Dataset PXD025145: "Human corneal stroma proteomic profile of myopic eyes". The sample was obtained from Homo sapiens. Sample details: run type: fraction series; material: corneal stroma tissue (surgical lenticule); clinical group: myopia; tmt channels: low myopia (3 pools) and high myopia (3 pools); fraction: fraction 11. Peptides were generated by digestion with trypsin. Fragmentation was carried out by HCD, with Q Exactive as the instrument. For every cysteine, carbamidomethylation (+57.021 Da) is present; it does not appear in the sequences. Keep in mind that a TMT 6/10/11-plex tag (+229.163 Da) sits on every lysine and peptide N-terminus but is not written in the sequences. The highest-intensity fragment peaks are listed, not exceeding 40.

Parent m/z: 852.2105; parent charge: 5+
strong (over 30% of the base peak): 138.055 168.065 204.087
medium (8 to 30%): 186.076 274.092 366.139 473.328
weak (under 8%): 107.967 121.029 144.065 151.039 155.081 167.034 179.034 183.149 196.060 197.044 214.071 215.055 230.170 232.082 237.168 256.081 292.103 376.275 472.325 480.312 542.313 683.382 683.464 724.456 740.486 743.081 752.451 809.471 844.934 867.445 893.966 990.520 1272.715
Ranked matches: unidentified